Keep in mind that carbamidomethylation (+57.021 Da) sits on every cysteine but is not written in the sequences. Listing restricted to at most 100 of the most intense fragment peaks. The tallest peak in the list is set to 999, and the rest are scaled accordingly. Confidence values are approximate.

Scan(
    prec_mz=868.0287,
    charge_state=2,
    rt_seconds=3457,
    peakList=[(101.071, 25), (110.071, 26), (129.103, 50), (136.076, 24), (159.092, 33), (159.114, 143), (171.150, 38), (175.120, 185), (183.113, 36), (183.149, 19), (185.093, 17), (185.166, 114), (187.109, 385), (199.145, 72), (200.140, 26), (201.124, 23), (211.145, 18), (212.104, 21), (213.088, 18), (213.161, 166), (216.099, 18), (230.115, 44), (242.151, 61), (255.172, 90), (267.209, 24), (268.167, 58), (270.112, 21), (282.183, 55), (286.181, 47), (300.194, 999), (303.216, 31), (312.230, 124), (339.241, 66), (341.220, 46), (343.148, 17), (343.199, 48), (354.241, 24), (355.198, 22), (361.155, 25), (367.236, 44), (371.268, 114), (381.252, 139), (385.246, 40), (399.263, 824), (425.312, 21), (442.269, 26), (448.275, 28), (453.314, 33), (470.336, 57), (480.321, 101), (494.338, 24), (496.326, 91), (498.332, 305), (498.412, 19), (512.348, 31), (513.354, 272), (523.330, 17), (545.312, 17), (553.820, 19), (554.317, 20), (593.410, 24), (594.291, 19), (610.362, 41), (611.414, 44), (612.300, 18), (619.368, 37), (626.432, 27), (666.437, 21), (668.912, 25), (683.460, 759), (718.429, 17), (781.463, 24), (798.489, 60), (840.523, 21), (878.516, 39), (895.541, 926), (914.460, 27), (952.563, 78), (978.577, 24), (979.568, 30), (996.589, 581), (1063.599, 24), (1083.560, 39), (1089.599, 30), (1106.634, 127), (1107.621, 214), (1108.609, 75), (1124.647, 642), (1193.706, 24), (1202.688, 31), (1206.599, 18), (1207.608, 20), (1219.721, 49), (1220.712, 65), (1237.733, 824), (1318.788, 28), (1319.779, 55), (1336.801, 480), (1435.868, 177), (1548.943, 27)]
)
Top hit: SVIVVIQTPDGIPIKR (0.99)
Modifications: none
Precursor error: +1.4 ppm
Cleavages seen: 13 of 15
Source protein: Complement C3 (C3, A0A6J2C6Z1)
Taxon: Zalophus californianus
Residues whose order the peaks leave open: S1-V2, P13-I14
Peak identities:
101.07,Imm-Q
159.11,a2
171.15,int. VV-CO
175.12,y1
183.15,int. IP-CO
185.09,int. PD-CO
185.17,int. VI-CO
187.11,b2
199.15,int. VV
211.15,int. IP
212.10,int. QT-H2O
213.09,int. PD
213.16,int. VI
230.12,int. QT
242.15,int. IQ
268.17,int. GIP
282.18,b3-H2O
300.19,b3
303.22,y2
312.23,int. VIV
339.24,int. PIK
341.22,int. VIQ
343.20,int. IQT
371.27,a4
381.25,b4-H2O
399.26,b4
425.31,int. IVVI
442.27,int. VIQT
448.28,y8++
470.34,a5
480.32,b5-H2O
496.33,y4-NH3
498.33,b5
513.35,y4
553.82,y10-H2O++
554.32,y10-NH3++
593.41,b6-H2O
610.36,y11-H2O++
611.41,b6
619.37,y11++
626.43,y5
666.44,y6-NH3
683.46,y6
781.46,y7-NH3
798.49,y7
840.52,b8
878.52,y8-NH3
895.54,y8
978.58,y9-H2O
979.57,y9-NH3
996.59,y9
1106.63,y10-H2O
1107.62,y10-NH3
1124.65,y10
1219.72,y11-H2O
1220.71,y11-NH3
1237.73,y11
1318.79,y12-H2O
1336.80,y12
1435.87,y13
1548.94,y14

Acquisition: The sample material stems from Zalophus californianus. Sample conditions: material: plasma, undepleted. Protein cleavage by trypsin. Instrument: Orbitrap Fusion Lumos.